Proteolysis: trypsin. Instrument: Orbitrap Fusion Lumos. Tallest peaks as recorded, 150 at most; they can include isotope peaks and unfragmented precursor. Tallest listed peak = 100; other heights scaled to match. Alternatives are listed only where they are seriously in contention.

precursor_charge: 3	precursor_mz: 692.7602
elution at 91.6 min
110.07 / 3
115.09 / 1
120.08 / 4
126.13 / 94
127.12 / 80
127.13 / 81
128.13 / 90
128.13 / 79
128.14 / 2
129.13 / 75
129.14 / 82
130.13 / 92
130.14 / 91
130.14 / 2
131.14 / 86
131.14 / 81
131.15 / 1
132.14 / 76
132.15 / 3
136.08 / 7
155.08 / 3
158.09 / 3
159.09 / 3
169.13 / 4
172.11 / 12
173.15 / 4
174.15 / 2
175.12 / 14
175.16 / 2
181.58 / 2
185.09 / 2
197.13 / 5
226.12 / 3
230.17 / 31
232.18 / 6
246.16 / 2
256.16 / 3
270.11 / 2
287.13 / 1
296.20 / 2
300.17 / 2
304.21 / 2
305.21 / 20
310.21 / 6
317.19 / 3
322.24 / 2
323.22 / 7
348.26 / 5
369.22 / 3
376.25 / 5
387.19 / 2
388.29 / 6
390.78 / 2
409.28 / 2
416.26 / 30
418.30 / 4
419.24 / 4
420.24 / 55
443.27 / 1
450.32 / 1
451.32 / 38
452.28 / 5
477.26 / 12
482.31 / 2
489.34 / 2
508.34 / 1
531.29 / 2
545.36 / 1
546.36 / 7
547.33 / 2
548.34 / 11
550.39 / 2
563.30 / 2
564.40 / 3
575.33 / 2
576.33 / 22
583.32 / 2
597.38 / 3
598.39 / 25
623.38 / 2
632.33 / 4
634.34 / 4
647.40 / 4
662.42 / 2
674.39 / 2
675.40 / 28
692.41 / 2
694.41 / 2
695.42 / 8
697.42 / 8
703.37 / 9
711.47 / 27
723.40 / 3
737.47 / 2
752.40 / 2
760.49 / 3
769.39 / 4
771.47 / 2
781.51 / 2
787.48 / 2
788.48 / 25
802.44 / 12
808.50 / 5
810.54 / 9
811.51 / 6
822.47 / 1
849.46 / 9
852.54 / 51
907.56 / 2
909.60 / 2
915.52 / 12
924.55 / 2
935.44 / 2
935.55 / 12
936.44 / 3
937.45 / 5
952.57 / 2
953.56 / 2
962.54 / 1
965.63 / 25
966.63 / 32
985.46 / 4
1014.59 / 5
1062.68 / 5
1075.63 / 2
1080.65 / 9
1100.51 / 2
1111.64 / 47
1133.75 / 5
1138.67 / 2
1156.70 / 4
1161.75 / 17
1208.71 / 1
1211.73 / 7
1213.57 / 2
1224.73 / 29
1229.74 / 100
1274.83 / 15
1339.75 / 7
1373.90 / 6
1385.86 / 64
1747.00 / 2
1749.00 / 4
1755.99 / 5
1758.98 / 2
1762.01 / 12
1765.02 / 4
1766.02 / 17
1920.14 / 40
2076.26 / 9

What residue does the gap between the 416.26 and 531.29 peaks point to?
The difference is 115.03, which corresponds to aspartate (D), residue mass 115.03.

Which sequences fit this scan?
[TMTpro]-K[TMTpro]DIPVLVATDVAAR
Probability correct: 99%

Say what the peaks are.
175.12 [y1], 246.16 [y2], 317.19 [y3], 416.26 [y4], 531.29 [y5], 632.33 [y6], 703.37 [y7], 802.44 [y8], 915.52 [y9], 1014.59 [y10], 1111.64 [y11], 1224.73 [y12], 1339.75 [y13], 852.54 [b2], 965.63 [b3], 1062.68 [b4], 1161.75 [b5], 1274.83 [b6], 1373.90 [b7], 158.09 [y1-NH3], 300.17 [y3-NH3], 1133.75 [a5], 2076.26 [prec], 310.21 [int IPV], 387.19 [int VATD], 409.28 [int PVLV], 305.21 [cleaved tag], 126.13 [reporter ion], 127.12 [reporter ion], 127.13 [reporter ion], 128.13 [reporter ion], 128.13 [reporter ion], 128.14 [reporter ion], 129.13 [reporter ion], 129.14 [reporter ion], 130.13 [reporter ion], 130.14 [reporter ion], 130.14 [reporter ion], 131.14 [reporter ion], 131.14 [reporter ion], 131.15 [reporter ion], 132.14 [reporter ion], 132.15 [reporter ion]
Likely also present: [TMTpro]-DGVVLFK[TMTpro], 2+, precursor 693.44. Ions: 451.32 [y1], 477.26 [b2], 576.33 [b3], 598.39 [y2], 675.40 [b4], 711.47 [y3], 788.48 [b5], 810.54 [y4], 909.60 [y5], 935.55 [b6], 966.63 [y6]